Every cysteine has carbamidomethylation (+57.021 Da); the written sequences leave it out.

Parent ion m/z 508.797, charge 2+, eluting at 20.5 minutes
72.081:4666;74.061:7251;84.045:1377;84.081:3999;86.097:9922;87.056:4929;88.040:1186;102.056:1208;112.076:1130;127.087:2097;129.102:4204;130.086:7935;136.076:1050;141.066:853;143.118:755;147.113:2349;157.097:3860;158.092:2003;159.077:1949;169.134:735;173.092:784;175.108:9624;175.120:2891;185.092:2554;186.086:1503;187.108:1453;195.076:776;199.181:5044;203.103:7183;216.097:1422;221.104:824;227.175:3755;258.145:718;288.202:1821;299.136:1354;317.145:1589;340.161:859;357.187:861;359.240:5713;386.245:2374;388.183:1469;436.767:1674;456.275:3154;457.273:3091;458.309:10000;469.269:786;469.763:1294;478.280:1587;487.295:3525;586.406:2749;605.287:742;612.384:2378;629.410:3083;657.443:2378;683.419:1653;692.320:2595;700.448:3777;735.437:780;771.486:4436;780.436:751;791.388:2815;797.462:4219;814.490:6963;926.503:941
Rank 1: TTNAK(+43.01)VALR
Match confidence: good, 90%
Modified residues: carbamylation on K5 | Formula: C42H77N15O14 | Share of listed intensity explained: 54% | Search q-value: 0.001 | Order not shown by the fragments: none
Explained peaks:
| m/z | ion |
|---|---|
| 72.081 | Imm-V |
| 74.061 | a_1+ |
| 86.097 | Imm-L/I |
| 87.056 | Imm-N |
| 158.092 | y_1-NH3+ |
| 175.108 | a_2+ |
| 175.120 | y_1+ |
| 185.092 | b_2-H2O+ |
| 186.086 | int. NA |
| 203.103 | b_2+ |
| 216.097 | int. TN |
| 288.202 | y_2+ |
| 299.136 | b_3-H2O+ |
| 317.145 | b_3+ |
| 357.187 | int. NAK(+43.01) |
| 359.240 | y_3+ |
| 388.183 | b_4+ |
| 458.309 | y_4+ |
| 612.384 | y_5-NH3+ |
| 629.410 | y_5+ |
| 683.419 | y_6-NH3+ |
| 700.448 | y_6+ |
| 797.462 | y_7-NH3+ |
| 814.490 | y_7+ |

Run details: Source organism: Homo sapiens. Recorded for this sample: treatment: bait: biotinylated LINC00955 RNA probe. Digestion: trypsin. The measurements used Q Exactive HF as the mass spectrometer and HCD for fragmentation.